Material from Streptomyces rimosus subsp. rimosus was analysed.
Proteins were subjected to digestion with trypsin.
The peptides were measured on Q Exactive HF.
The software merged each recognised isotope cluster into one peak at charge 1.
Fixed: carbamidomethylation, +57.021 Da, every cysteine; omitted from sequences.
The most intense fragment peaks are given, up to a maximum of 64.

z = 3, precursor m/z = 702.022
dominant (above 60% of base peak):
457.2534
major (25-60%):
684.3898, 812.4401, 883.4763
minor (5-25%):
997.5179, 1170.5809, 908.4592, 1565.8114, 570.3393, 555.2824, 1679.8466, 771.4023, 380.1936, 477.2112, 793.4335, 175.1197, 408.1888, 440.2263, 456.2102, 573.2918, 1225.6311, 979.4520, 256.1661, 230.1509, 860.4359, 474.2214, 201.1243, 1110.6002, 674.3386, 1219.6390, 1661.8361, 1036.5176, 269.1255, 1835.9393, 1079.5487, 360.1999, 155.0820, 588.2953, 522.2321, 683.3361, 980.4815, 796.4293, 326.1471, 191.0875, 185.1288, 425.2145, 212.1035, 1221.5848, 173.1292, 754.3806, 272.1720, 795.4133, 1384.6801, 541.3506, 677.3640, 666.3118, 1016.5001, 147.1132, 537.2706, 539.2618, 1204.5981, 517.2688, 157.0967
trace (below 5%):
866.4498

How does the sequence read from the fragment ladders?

Since the precursor at m/z 702.022 has charge 3+, its neutral mass is 2103.044 Da.

For the y series, read from the C-terminus and start from water plus a proton (19.018):
y1 175.1197: +156.1019 = R
y3 360.1999: +185.0802 = a gap that could be A + N, or G + Q
y4 457.2534: +97.0535 = P
y5 570.3393: +113.0859 = L/I
y6 684.3898: +114.0505 = N
y7 812.4401: +128.0503 = Q
y8 883.4763: +71.0362 = A
y9 997.5179: +114.0416 = N
y10 1110.6002: +113.0823 = L/I
y11 1225.6311: +115.0309 = D
y? 1565.8114: +340.1803 = a stretch that the mass alone does not identify
y? 1679.8466: +114.0352 = N
y? 1835.9393: +156.0927 = a gap that could be R, or G + V
From the last y ion to the intact peptide (MH+): 268.11 = a gap that could be H + M

The b ladder begins at 1.007 (a proton) and is read from the N-terminus:
b2 155.0820: +154.0747 = a gap that could be G + P
b3 269.1255: +114.0435 = N
b4 326.1471: +57.0216 = G
b5 425.2145: +99.0674 = V
b6 539.2618: +114.0473 = N
b? 1221.5848: +682.3230 = a stretch that the mass alone does not identify

What the steps support is (154.0747 Da)NGVN(340.1803 Da)DLNAQNLP(185.0802 Da)R; they leave the rest open. Mass does not tell L from I, so L stands for either.

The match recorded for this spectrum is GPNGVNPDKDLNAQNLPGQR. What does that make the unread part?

154.0747: GP, 154.074 by calculation
340.1803: PDK, 340.175 by calculation
185.0802: GQ, 185.080 by calculation
Peptide mass: 2103.046 Da (calculated).

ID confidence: near certain
Annotation:
- 155.0820: b2
- 157.0967: int. GV
- 175.1197: y1
- 212.1035: int. PN
- 269.1255: b3
- 326.1471: b4
- 360.1999: y3
- 408.1888: b5-NH3
- 425.2145: b5
- 440.2263: b9^2
- 456.2102: int. PDKD
- 457.2534: y4
- 522.2321: b6-NH3
- 539.2618: b6
- 570.3393: y5
- 677.3640: y12^2
- 683.3361: int. PDKDLN
- 684.3898: y6
- 795.4133: y7-NH3
- 812.4401: y7
- 866.4498: y8-NH3
- 883.4763: y8
- 980.4815: y9-NH3
- 997.5179: y9
- 1110.6002: y10
- 1221.5848: b12
- 1225.6311: y11
- 1565.8114: y14
- 1661.8361: y15-H2O
- 1679.8466: y15
- 1835.9393: y17